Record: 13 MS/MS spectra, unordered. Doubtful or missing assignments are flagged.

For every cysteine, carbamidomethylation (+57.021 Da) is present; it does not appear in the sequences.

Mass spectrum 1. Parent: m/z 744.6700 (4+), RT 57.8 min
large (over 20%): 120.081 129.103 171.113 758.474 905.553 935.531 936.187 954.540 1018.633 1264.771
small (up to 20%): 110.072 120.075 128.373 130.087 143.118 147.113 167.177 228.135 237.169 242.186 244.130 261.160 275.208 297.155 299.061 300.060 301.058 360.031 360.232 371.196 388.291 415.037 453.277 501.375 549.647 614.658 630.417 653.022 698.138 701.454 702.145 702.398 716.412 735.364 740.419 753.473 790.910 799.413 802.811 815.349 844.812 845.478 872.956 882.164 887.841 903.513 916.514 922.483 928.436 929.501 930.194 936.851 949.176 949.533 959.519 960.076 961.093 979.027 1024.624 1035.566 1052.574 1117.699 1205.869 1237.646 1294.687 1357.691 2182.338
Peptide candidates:
1) LGGSQEDQIKNAIDKLFVLFGAEILKK as its M+1 isotope - 90%
Ion assignments:
954.54: y26+++
758.47: y7
905.55: y8
1018.63: y9
129.10: y1-H2O
171.11: b2
935.53: y25+++
120.08: imm(F)
1264.77: y11
1117.70: y10
979.03: b18++
916.51: y24+++
799.41: b15++
960.08: y17++
143.12: a2
1035.57: b19++
929.50: b17++
453.28: y8++
1237.65: b23++
275.21: y2
701.45: y6
815.35: b8
844.81: y22+++
928.44: b9
653.02: b18+++
388.29: y3
790.91: b15-NH3++
735.36: b14++
228.14: b3
753.47: y13++
501.38: y4
630.42: y5
371.20: int GAEI
244.13: int DK
297.16: b4-H2O
261.16: int LF
242.19: int IK
147.11: y1
130.09: y1-NH3

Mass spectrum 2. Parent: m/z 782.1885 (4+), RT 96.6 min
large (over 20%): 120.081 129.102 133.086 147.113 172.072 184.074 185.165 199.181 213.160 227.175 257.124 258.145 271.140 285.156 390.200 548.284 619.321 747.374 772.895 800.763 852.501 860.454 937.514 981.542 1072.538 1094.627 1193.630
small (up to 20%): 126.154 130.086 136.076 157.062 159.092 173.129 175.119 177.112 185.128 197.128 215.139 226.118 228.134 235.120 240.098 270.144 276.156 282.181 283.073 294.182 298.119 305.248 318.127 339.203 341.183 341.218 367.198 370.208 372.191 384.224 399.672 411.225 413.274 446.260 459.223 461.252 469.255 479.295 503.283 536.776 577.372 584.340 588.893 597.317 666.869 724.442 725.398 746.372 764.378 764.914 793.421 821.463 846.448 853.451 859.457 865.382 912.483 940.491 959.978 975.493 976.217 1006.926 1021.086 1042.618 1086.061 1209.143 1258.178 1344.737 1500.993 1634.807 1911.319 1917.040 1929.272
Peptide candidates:
1) LLGNVLVTVLAIHFGKEFTPEVQASWQK as its M+1 isotope - 90%
Ion assignments:
199.18: a2
120.08: imm(F)
129.10: y1-H2O
271.14: int GNV
1072.54: y9
227.18: b2
147.11: y1
258.15: y2-NH3
285.16: int LGN
747.37: y6
548.28: y4
619.32: y5
846.45: y7
1258.18: y22++
461.25: y3
975.49: y8
130.09: y1-NH3
384.22: int LGNV
159.09: imm(W)
413.27: int VLVT
1634.81: y14
479.30: b5-H2O
536.78: y9++
725.40: y26++++
469.26: int AIHF
959.98: y16++

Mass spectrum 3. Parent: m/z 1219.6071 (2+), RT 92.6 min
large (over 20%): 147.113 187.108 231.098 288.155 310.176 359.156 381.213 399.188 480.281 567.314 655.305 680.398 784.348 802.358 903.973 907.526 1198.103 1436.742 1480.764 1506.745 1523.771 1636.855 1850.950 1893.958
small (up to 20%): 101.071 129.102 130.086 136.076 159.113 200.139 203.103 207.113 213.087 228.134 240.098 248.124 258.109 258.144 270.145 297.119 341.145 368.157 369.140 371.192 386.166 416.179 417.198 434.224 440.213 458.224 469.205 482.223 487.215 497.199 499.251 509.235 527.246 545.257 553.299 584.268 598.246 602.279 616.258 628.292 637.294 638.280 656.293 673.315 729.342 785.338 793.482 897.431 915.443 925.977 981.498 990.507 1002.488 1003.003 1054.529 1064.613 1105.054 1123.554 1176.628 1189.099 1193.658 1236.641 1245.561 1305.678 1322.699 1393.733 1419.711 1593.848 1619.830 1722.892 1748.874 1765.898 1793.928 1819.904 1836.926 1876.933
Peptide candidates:
1) SVTEQGAELSNEERN(+0.98)LLSVAYK - 75%
2) SVTEQGAELSNEER(+0.98)NLLSVAYK - 25%
Too few site-determining ions to place the modification firmly.
Ion assignments (best match):
381.21: y3
567.31: y5
1523.77: y13
310.18: y2
680.40: y6
1636.86: y14
359.16: int TEQ
480.28: y4
147.11: y1
231.10: int TE
1506.75: y13-NH3
1436.74: y12
802.36: b8
187.11: b2
399.19: b4-H2O
784.35: b8-H2O
655.31: b7-H2O
1893.96: y17
288.16: b3
527.25: b5-H2O
1765.90: y15
584.27: b6-H2O
159.11: a2
793.48: y7
673.32: b7
1193.66: y10
1619.83: y14-NH3
545.26: b5
915.44: b9
129.10: y1-H2O
417.20: b4
386.17: int EQGA
258.11: int EQ
270.15: b3-H2O
1876.93: y17-NH3
897.43: b9-H2O
1064.61: y9
1322.70: y11
1748.87: y15-NH3
1419.71: y12-NH3
602.28: b6
458.22: int VTEQ
130.09: y1-NH3
1836.93: y16
136.08: imm(Y)
213.09: int TE-H2O
656.29: b7-NH3
341.15: int TEQ-H2O
240.10: int EQ-H2O
785.34: b8-NH3
1245.56: b12
1305.68: y11-NH3
101.07: imm(Q)
1003.00: y18-NH3++
416.18: int TEQG
371.19: int GAEL
203.10: int TE-CO
1176.63: y10-NH3
258.14: int SVA
1819.90: y16-NH3

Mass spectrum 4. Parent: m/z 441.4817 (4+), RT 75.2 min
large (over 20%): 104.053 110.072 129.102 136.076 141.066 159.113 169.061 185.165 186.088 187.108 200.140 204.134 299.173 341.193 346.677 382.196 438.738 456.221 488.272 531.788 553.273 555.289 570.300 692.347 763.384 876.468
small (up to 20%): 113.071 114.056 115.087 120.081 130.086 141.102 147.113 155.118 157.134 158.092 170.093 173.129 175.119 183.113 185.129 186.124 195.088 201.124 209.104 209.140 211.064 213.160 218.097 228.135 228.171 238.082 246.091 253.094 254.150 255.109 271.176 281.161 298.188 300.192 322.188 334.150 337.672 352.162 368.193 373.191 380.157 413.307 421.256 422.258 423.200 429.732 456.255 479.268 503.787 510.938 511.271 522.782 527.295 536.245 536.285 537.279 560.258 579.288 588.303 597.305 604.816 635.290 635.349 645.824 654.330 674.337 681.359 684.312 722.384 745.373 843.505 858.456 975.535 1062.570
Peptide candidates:
1) ANIRN(+0.98)MSVIAHVDHGK - 70%
2) ANIR(+0.98)NMSVIAHVDHGK - 20%
3) AN(+0.98)IRNMSVIAHVDHGK - 5%
Too few site-determining ions to place the modification firmly.
Ion assignments (best match):
763.38: y7
186.09: b2
346.68: y6++
438.74: y8++
531.79: y10++
341.19: y3
382.20: y7++
692.35: y6
555.29: y5
876.47: y8
110.07: imm(H)
488.27: y9++
104.05: imm(M)
185.17: int VI-CO
570.30: b5
456.22: y4
129.10: y1-H2O
204.13: y2
553.27: b5-NH3
187.11: y2-NH3
200.14: int NI-CO
169.06: b2-NH3
299.17: b3
147.11: y1
337.67: y6-H2O++
213.16: int VI
522.78: y10-H2O++
745.37: y7-H2O
537.28: y5-H2O
536.29: b10++
300.19: int SVI
373.19: y7-H2O++
423.20: int AHVD
209.10: int AH
674.34: y6-H2O
352.16: int HVD
1062.57: y10
975.54: y9
130.09: y1-NH3
271.18: a3
597.31: y11++
185.13: int IA
195.09: int HG
604.82: b11++
858.46: y8-H2O
157.13: int IA-CO
322.19: int IAH
588.30: y11-H2O++
158.09: a2
228.14: int NI
479.27: y9-H2O++
429.73: y8-H2O++
684.31: b6-NH3
186.12: y2-H2O
421.26: int VIAH
253.09: int DH
281.16: b3-H2O

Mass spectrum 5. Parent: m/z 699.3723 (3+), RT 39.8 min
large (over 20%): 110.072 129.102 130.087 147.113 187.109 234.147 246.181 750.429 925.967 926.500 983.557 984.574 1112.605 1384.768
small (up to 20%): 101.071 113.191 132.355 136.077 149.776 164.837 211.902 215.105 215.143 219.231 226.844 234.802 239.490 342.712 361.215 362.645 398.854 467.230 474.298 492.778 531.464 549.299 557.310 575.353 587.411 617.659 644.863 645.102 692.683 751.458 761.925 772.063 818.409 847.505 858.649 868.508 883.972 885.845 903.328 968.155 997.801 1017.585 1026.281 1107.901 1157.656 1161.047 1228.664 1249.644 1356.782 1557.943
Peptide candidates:
1) YAVRFIPHEN(+0.98)GVHTIDVK - 85%
Ion assignments:
246.18: y2
147.11: y1
925.97: b16++
750.43: b6
129.10: y1-H2O
110.07: imm(H)
130.09: y1-NH3
136.08: imm(Y)
361.22: y3
467.23: int HTID
492.78: b8++
474.30: y4

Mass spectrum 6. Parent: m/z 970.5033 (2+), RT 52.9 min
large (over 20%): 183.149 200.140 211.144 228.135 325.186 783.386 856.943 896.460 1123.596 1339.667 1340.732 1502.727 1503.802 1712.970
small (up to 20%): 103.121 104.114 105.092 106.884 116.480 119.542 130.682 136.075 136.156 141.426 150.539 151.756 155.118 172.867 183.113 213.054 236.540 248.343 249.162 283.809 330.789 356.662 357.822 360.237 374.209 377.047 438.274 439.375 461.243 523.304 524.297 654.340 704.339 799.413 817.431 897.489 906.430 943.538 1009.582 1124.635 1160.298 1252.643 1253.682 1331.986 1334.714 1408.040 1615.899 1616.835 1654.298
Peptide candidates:
1) NLPIYSENIIEMYRGK - 99%
Ion assignments:
200.14: a2
1502.73: y12
183.15: int LP-CO
211.14: int LP
1339.67: y11
228.14: b2
896.46: y7
856.94: y14++
325.19: b3
783.39: y6
1123.60: y9
374.21: int PIY
654.34: y5
1252.64: y10
438.27: b4
523.30: y4
360.24: y3
799.41: b7-H2O
461.24: int PIYS
136.08: imm(Y)

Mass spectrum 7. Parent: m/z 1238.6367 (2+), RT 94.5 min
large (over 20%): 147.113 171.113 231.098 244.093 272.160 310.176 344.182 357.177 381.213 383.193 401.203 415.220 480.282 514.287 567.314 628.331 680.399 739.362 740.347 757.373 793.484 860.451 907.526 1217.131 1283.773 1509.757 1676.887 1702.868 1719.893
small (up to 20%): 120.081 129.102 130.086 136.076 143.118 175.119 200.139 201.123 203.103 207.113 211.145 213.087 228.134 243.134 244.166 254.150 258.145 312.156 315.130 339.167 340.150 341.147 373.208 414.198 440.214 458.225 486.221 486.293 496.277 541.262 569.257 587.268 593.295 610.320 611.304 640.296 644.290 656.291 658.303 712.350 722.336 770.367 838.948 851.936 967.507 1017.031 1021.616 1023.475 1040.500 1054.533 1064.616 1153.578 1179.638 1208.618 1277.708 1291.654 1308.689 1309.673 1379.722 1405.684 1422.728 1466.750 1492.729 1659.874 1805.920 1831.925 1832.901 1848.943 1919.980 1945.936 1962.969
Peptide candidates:
1) AVTELNEPLSNEDRN(+0.98)LLSVAYK - 80%
2) AVTELNEPLSNEDR(+0.98)NLLSVAYK - 15%
Too few site-determining ions to place the modification firmly.
Ion assignments (best match):
381.21: y3
1719.89: y15
567.31: y5
757.37: b7
401.20: b4
1702.87: y15-NH3
383.19: b4-H2O
310.18: y2
680.40: y6
231.10: int TE
514.29: b5
147.11: y1
480.28: y4
1509.76: y13
171.11: b2
357.18: int ELN
628.33: b6
272.16: b3
344.18: int TEL
740.35: b7-NH3
860.45: y15++
244.09: int NE
739.36: b7-H2O
793.48: y7
486.29: a5
254.15: b3-H2O
496.28: b5-H2O
458.23: int TELN
129.10: y1-H2O
611.30: b6-NH3
136.08: imm(Y)
1422.73: y12
143.12: a2
1492.73: y13-NH3
228.13: int LN
1179.64: y10
1848.94: y16
1064.62: y9
130.09: y1-NH3
1308.69: y11
851.94: y15-NH3++
1831.93: y16-NH3
610.32: b6-H2O
1962.97: y17
213.09: int TE-H2O
339.17: int ELN-H2O
1405.68: y12-NH3
1153.58: y20++
258.15: int SVA
967.51: b9
201.12: int VT
373.21: a4
341.15: int NEP
486.22: int ELNE
243.13: int EL
1945.94: y17-NH3
203.10: int TE-CO
1291.65: y11-NH3
200.14: int LN-CO
211.15: int PL
541.26: int PLSNE
1054.53: b10
244.17: a3
656.29: int PLSNED

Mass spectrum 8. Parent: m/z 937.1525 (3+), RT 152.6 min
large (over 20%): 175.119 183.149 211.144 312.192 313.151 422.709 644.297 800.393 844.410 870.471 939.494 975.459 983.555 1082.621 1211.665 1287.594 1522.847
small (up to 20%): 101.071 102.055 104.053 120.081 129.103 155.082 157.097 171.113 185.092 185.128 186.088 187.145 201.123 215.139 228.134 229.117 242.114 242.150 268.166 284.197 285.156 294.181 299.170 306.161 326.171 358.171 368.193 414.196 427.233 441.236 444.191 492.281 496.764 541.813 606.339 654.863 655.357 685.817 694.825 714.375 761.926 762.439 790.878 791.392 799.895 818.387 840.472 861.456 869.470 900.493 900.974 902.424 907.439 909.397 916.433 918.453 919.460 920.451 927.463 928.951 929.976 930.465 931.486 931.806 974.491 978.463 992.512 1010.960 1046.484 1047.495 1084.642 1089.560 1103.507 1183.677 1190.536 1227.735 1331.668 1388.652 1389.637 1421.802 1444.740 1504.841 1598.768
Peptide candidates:
1) RLLQETELVEPLTPSGAMPNQAQMR - 99%
Ion assignments:
1287.59: y12
844.41: y7
1211.67: b10
644.30: y12++
312.19: int PLT
211.14: int PL
1082.62: b9
975.46: y8
1522.85: b13
313.15: int PSGA
183.15: int PL-CO
870.47: b7
983.56: b8
422.71: y7++
800.39: y15++ M+1
175.12: y1
799.90: y15++
694.83: y13++
492.28: b8++
444.19: int PSGAM
541.81: b9++
294.18: int PLT-H2O
1103.51: y10
242.15: int LQ
1190.54: y11
187.15: int LT-CO
101.07: imm(Q)
215.14: int LT
1388.65: y13
606.34: b10++
1421.80: b12
242.11: int PSG
931.49: parent-NH3+++
1504.84: b13-H2O
761.93: b13++
102.06: imm(E)
185.09: int PS
1047.50: y9 M+1
790.88: y15-H2O++
1046.48: y9
1598.77: y15
654.86: b11++
104.05: imm(M)
201.12: int VE-CO
157.10: int PS-CO
306.16: y2
229.12: int VE
441.24: int EPLT
685.82: y13-H2O++
1183.68: a10
414.20: y7-NH3++
326.17: int VEP

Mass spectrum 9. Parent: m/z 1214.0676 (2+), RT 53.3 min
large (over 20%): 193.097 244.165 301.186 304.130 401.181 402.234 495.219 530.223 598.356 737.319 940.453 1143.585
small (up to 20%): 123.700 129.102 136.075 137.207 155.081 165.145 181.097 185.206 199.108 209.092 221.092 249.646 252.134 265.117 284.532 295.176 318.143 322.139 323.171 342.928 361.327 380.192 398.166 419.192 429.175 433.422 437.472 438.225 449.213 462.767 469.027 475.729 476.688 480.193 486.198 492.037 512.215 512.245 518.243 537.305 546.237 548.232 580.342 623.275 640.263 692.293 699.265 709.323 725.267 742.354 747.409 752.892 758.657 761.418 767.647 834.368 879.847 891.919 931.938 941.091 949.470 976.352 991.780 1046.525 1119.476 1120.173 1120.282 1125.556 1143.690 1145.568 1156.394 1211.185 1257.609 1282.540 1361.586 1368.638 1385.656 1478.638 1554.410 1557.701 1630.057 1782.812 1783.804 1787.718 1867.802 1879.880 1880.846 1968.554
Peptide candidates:
1) EPGYTPPGAGN(+0.98)QNPPGMYPVTGPK - 70%
2) EPGYTPPGAGNQ(+0.98)NPPGMYPVTGPK - 25%
Too few site-determining ions to place the modification firmly.
Ion assignments (best match):
1143.59: y11
940.45: y19++
598.36: y6
193.10: int GY-CO
301.19: y3
495.22: int PPGAGN(+0.98)
402.23: y4
530.22: b5-H2O
244.17: y2
304.13: int GYT-H2O
136.08: imm(Y)
546.24: int PPGMY
761.42: y7
1046.53: y10
209.09: b2-H2O
1879.88: y19
322.14: int GYT
742.35: b7
1783.80: y18 M+1
323.17: int PPGA
419.19: int PGYT
155.08: int PG
429.18: b4-H2O
1257.61: y12
891.92: y18++
1478.64: b15
398.17: int PGAGN(+0.98)
380.19: int PPGAG
548.23: b5
949.47: y9
931.94: y19-NH3++
221.09: int GY
1368.64: y13-NH3
1782.81: y18
1125.56: y11-H2O
252.13: int PPG
318.14: int PGY
580.34: y6-H2O
129.10: y1-H2O
265.12: int YT
199.11: a2

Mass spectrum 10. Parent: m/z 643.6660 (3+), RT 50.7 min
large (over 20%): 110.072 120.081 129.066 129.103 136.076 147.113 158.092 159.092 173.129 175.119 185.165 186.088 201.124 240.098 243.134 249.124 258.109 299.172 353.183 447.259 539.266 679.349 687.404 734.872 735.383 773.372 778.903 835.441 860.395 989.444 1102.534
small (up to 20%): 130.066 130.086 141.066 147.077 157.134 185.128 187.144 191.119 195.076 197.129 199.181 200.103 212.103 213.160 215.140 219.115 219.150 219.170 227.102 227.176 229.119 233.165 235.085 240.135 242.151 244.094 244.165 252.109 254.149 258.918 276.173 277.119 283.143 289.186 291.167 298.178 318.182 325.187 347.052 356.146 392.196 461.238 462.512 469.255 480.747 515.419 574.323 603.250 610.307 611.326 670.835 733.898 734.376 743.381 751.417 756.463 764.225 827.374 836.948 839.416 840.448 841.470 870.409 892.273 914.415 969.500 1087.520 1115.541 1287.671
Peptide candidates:
1) EKIAAKN(+0.98)ALESYAFNMK - 98%
Ion assignments:
120.08: imm(F)
129.10: y1-H2O
989.44: y8
860.40: y7
147.11: y1
1102.53: y9
773.37: y6
136.08: imm(Y)
539.27: y4
130.09: y1-NH3
392.20: y3
610.31: y5
240.14: b2-H2O

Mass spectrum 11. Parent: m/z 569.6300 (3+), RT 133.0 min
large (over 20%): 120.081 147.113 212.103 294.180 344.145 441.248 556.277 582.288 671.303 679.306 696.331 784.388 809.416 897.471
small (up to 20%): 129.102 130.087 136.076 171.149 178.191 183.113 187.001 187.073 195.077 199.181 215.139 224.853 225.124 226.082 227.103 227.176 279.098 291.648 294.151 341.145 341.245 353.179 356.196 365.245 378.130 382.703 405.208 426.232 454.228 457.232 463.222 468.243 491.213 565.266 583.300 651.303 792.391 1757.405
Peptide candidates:
1) NPELQNLLLDDFFK as its M+1 isotope - 90%
Ion assignments:
784.39: y6
696.33: b6
671.30: y5
897.47: y7
582.29: b5
120.08: imm(F)
294.18: y2
556.28: y4
809.42: b7
344.15: int LDD
212.10: b2
679.31: b6-NH3
147.11: y1
441.25: y3
454.23: b4
341.15: b3
792.39: b7-NH3
199.18: int LL-CO
378.13: int DDF
565.27: b5-NH3
468.24: int PELQ
356.20: int LQN
129.10: y1-H2O
130.09: y1-NH3
227.10: int PE
491.21: int LDDF
195.08: b2-NH3
457.23: int LLDD
426.23: a4
227.18: int LL

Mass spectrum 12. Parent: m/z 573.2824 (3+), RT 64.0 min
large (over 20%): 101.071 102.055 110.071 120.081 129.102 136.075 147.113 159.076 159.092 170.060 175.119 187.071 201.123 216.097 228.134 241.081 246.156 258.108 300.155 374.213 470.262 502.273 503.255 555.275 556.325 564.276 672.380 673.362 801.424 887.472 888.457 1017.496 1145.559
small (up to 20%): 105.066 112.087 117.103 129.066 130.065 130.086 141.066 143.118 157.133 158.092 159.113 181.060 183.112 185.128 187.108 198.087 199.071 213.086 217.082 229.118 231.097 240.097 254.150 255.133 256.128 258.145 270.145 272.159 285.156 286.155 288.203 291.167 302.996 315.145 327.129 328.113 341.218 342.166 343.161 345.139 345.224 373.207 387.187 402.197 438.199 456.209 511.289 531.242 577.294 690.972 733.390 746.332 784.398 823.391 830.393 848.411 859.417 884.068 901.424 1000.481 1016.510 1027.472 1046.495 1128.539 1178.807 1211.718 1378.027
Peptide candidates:
1) DALSSVQESQVAQ(+0.98)QAR - 85%
2) DALSSVQESQ(+0.98)VAQQAR - 10%
Too few site-determining ions to place the modification firmly.
Ion assignments (best match):
175.12: y1
187.07: b2
673.36: y6
159.08: a2
503.26: y4
888.46: y8
300.16: b3
101.07: imm(Q)
1017.50: y9
374.21: y3
102.06: imm(E)
258.11: int QE
564.28: y10-H2O++
801.42: y7
216.10: int SQ
555.28: b6-H2O
201.12: int LS
1145.56: y10
246.16: y2
228.13: int VQ
159.11: int SV-CO
217.08: int ES
387.19: b4
327.13: int QES-H2O
157.13: int AL-CO
187.11: int SV
183.11: int LS-H2O
158.09: y1-NH3
456.21: b5-H2O
240.10: int QE-H2O
198.09: int SQ-H2O
784.40: y7-NH3
199.07: int ES-H2O
1027.47: b10-H2O
112.09: imm(R-NH3)
402.20: int SSVQ
272.16: a3
345.14: int QES
185.13: int AL
830.39: b8
859.42: parent++

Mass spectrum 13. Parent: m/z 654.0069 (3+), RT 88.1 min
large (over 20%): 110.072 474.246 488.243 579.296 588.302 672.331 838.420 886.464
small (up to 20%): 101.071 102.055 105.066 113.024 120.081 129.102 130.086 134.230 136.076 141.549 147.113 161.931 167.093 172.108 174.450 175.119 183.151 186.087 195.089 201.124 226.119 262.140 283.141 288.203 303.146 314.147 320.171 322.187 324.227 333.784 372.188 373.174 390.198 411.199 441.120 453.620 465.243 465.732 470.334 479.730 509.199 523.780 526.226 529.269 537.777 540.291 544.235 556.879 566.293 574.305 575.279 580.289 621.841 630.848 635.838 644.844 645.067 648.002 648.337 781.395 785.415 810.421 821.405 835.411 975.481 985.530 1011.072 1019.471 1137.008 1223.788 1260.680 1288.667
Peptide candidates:
1) YRFLSNGHVTIPGQQDK - 99%
Ion assignments:
672.33: y6
488.24: b8++
579.30: b10-H2O++
838.42: b7
110.07: imm(H)
886.46: y8
588.30: b10++
537.78: b9++
985.53: y9
526.23: int PGQQD
975.48: b8
785.42: y7
635.84: b11-H2O++
644.84: b11++
129.10: y1-H2O
283.14: int PGQ
411.20: b7-NH3++
147.11: y1
130.09: y1-NH3
262.14: y2
781.40: b6
136.08: imm(Y)
390.20: y3
101.07: imm(Q)
810.42: a7
648.00: parent-H2O+++
373.17: y3-NH3
479.73: b8-NH3++
575.28: y5
120.08: imm(F)
186.09: int GQ
529.27: b9-NH3++
372.19: y3-H2O
314.15: int GQQ
320.17: b2
303.15: b2-NH3
195.09: int GH
201.12: int LS
167.09: int GH-CO

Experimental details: Taxon: Homo sapiens. Proteins were proteolysed with trypsin. The spectra were recorded with HCD fragmentation.